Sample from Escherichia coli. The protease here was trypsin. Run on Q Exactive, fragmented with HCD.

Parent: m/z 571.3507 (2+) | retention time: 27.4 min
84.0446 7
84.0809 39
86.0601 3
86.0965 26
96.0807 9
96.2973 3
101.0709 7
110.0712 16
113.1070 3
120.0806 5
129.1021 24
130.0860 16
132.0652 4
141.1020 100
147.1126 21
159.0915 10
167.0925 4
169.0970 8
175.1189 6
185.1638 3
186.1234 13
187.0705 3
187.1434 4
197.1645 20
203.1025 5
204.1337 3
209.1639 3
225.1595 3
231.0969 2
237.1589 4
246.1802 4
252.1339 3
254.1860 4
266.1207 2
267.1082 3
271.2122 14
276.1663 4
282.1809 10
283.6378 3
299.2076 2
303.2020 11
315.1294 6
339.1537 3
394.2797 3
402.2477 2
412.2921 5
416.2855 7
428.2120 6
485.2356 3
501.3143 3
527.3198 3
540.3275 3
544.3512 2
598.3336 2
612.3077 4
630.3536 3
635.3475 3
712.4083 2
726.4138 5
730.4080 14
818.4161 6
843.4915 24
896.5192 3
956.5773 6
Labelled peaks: 147.1126 y_1, 246.1802 y_2, 303.2020 y_3, 416.2855 y_4, 730.4080 y_7, 843.4915 y_8, 956.5773 y_9, 186.1234 b_1, 299.2076 b_2, 412.2921 b_3, 726.4138 b_6, 896.5192 b_8, 129.1021 y_1-H2O, 130.0860 y_1-NH3, 527.3198 y_5-NH3, 282.1809 b_2-NH3, 394.2797 b_3-H2O, 271.2122 a_2, 315.1294 int(GEQ), 428.2120 int(IGEQ), 84.0446 imm E-H2O, 84.0809 imm K-NH3, 86.0965 imm L/I, 101.0709 imm Q
Sequence: [+57.0215]-KIIGEQLGVK - 80% / K[+57.0215]IIGEQLGVK - 10%
The fragments leave the site open.
Source protein: Acyl carrier protein (acpP, P0A6B0)
Protein's organism: Escherichia coli
Observed mass: 1140.687 Da